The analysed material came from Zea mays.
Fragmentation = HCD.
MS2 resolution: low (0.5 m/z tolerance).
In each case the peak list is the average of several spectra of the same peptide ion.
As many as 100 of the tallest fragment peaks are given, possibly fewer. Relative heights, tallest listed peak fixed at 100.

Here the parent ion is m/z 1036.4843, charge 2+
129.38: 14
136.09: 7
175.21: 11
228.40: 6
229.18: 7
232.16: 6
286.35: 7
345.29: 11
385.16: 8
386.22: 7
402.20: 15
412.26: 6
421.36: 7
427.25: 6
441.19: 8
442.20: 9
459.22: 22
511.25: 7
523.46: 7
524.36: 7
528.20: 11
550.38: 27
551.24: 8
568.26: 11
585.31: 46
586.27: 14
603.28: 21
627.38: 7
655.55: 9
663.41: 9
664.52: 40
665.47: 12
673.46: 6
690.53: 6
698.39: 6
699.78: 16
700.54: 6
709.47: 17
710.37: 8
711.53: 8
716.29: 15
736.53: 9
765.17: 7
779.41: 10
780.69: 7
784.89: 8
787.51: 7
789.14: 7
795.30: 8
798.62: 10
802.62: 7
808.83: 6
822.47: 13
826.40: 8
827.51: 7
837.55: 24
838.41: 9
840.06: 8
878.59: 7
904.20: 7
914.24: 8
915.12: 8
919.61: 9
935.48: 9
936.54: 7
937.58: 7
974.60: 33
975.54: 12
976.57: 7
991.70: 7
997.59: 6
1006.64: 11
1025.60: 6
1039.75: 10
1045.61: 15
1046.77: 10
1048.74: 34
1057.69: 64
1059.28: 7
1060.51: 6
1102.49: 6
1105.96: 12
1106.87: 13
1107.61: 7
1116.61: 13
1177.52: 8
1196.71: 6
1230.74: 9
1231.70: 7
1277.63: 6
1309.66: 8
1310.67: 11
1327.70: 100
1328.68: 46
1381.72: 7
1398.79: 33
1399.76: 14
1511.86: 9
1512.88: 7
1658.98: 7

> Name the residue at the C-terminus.
Arginine, i.e. R.

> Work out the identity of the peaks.
y1 at 175.21, b2-NH3 at 229.18, y3 at 421.36, y4 at 550.38, y4 13C at 551.24, y12-H2O(2+) at 655.55, y12(2+) at 664.52, y5 at 665.47, y6 at 736.53, y7 at 837.55, y7 13C at 838.41, y19(2+) at 914.24, y8 at 974.60, y8 13C at 975.54, y9 at 1045.61, y9 13C at 1046.77, y10 at 1116.61, y11 at 1230.74, y11 13C at 1231.70, y12-H2O at 1309.66, y12-NH3 at 1310.67, y12 at 1327.70, y12 13C at 1328.68, y13-NH3 at 1381.72, y13 at 1398.79, y13 13C at 1399.76, y14 at 1511.86, y14 13C at 1512.88

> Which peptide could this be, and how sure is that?
* MNGGGSGLAPNAAHTADEVFR	very high